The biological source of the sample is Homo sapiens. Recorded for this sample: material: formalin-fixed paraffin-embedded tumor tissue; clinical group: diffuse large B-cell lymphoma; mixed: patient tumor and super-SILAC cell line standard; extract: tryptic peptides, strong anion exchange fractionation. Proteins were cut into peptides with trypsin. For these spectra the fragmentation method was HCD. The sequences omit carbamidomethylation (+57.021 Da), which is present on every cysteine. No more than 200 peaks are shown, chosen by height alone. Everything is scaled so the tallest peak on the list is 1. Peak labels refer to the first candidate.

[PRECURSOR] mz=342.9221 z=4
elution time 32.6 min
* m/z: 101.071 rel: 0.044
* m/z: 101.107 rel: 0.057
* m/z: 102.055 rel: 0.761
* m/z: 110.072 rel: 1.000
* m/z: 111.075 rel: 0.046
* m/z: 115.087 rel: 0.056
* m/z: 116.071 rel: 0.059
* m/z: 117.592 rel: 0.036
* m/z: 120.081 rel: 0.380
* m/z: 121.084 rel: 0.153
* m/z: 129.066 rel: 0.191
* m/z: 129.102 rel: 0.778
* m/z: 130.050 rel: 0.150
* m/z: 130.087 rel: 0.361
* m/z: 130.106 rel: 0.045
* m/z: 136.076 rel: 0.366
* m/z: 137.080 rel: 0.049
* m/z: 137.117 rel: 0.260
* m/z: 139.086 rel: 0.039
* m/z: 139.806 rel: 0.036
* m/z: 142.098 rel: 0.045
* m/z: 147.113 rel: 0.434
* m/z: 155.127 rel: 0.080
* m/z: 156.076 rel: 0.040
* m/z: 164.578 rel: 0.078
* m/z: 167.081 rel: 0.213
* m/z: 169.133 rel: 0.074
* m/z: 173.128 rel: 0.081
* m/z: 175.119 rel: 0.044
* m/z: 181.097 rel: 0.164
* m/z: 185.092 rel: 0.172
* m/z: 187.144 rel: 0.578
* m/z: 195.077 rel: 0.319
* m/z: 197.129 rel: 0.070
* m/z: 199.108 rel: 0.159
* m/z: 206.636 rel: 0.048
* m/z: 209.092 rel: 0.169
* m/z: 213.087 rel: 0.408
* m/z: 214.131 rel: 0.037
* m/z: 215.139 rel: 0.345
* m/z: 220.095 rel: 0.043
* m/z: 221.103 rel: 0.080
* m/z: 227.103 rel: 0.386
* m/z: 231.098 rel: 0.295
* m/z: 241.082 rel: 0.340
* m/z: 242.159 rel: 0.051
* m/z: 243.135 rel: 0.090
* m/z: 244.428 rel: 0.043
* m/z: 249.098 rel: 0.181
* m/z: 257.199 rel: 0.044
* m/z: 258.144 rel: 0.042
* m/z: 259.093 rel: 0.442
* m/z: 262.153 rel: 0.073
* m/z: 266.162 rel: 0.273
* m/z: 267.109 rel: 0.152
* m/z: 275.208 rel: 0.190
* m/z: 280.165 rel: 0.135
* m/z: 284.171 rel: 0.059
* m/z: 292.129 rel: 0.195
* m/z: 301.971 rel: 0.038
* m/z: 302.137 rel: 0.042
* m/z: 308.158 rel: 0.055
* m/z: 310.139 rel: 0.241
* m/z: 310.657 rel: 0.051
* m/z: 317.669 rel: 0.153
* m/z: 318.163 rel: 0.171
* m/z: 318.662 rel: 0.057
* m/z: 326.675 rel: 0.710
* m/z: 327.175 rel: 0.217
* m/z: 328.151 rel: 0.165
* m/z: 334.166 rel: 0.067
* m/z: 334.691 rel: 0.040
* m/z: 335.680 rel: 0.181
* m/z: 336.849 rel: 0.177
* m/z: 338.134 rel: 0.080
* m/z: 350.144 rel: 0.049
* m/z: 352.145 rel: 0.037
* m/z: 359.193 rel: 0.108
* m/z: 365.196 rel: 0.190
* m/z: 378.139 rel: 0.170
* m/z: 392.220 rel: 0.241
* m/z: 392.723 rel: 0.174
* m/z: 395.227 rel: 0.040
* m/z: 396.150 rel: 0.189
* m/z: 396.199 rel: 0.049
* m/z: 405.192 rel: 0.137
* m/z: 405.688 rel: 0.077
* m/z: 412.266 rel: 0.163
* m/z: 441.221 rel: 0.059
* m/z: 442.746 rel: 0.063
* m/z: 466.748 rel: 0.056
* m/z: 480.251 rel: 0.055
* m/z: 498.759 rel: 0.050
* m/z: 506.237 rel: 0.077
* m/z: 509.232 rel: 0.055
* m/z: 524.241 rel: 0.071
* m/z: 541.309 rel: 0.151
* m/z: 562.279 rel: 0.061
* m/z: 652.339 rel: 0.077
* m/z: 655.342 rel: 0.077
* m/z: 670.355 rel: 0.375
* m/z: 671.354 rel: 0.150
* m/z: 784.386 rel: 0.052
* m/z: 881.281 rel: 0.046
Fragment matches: 147.113 y1 | 275.208 y2 | 412.266 y3 | 206.636 y3^2 | 541.309 y4 | 670.355 y5 | 335.680 y5^2 | 392.220 y6^2 | 442.746 y7^2 | 259.093 b2 | 129.102 y1-18 | 130.087 y1-17 | 257.199 y2-18 | 262.153 y4-18^2 | 652.339 y5-18 | 326.675 y5-18^2 | 498.759 y8-17^2 | 241.082 b2-18 | 338.134 b3-18 | 102.055 a1 | 231.098 a2 | 328.151 a3 | 378.139 internal-EEH-18 | 396.150 internal-EEH | 509.232 internal-IEEH | 101.107 imm K | 110.072 imm H | 111.075 imm H M+1 | 130.106 y1-18 M+1 | 327.175 y5-18^2 M+1 | 392.723 y6^2 M+1 | 671.354 y5 M+1
Match: EEPETIEEHKK
Certainty: very strong
Mods: none; Formula: C58H93N15O23; Cleavages seen: 8 of 10; From protein: Inositol 1,4,5-triphosphate receptor associated 2 (IRAG2, Q12912); Residues: 165-175; Taxon: Homo sapiens; Neutral mass: 1367.659 Da